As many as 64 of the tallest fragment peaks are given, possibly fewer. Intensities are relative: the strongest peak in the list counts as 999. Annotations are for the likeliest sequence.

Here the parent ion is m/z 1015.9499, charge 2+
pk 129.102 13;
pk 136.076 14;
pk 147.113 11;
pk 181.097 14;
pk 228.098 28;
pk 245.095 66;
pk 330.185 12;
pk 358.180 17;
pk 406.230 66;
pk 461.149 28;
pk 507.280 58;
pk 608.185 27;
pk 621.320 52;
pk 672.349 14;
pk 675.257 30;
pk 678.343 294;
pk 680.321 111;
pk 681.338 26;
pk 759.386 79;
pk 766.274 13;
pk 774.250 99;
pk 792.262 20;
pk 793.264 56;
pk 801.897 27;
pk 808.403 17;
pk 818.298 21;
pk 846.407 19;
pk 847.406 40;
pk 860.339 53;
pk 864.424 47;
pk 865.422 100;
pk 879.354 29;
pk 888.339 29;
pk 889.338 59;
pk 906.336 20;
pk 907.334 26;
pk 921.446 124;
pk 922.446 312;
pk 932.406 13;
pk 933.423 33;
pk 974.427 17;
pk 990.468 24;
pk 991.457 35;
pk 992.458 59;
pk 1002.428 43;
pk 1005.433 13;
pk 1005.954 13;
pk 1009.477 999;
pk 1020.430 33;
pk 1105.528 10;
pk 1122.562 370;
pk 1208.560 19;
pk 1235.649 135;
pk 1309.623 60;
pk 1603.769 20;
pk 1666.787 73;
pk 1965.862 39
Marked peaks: y1 = 147.113 | y6 = 808.403 | y10 = 1208.560 | y11 = 1309.623 | y1-18 = 129.102 | imm(Y) = 136.076
Best hit: C[+57.0215]GYPMITGDEVKPC[+57.0215]FEK
Assignment confidence: 90%
Chemical formula: C88H135N21O28S3
Error: -4.7 ppm
Bond coverage: 4 of 16
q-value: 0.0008
Protein's organism: Trypanosoma brucei
Order not fixed by the main ion series: C1-I6, G8-V11, K12-E16

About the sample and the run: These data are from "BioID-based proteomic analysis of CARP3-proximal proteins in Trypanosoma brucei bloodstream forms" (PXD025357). The sample originates from Trypanosoma brucei. The sample: material: cells; time: bloodstream form. Proteins were subjected to digestion with trypsin. The instrument used was Q Exactive. The software merged each recognised isotope cluster into one peak at charge 1.